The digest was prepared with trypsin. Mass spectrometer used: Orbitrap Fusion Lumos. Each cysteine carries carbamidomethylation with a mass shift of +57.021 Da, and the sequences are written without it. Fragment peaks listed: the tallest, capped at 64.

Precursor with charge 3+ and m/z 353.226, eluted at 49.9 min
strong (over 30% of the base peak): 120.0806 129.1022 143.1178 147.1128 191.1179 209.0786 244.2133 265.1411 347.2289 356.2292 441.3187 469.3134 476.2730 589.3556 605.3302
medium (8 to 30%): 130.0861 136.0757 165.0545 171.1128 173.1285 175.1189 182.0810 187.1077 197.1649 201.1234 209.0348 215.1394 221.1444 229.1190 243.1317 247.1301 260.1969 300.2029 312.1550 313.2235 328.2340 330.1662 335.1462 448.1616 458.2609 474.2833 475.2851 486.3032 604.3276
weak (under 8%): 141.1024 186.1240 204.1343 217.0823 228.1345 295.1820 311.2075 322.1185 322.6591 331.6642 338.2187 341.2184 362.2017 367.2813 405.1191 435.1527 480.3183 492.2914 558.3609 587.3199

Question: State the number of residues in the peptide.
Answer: 10 residues in total.

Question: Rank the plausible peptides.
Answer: KGGLIIESIK
Conf.: 99%
Runners-up: none found

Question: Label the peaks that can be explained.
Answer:
m/z 147.1128: y1+ +K
m/z 260.1969: y2+ +I
m/z 347.2289: y3+ +S
m/z 476.2730: y4+ +E
m/z 589.3556: y5+ +I
m/z 295.1820: y5++
m/z 186.1240: b2+ +KG
m/z 356.2292: b4+ +GL
m/z 469.3134: b5+ +I
m/z 129.1022: y1-H2O+
m/z 130.0861: y1-NH3+
m/z 458.2609: y4-H2O+
m/z 338.2187: b4-H2O+
m/z 328.2340: a4+
m/z 441.3187: a5+
m/z 228.1345: int GGL
m/z 312.1550: int IES-H2O
m/z 330.1662: int IES
m/z 341.2184: int GGLI

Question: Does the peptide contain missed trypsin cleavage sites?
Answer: Cleavage did not occur after K1; the total is 1.

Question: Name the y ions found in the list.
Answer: y1, y2, y3, y4 and y5.

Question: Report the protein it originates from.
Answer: rRNA 2'-O-methyltransferase fibrillarin (EHI_118840, C4LYN2), residues 243 to 252.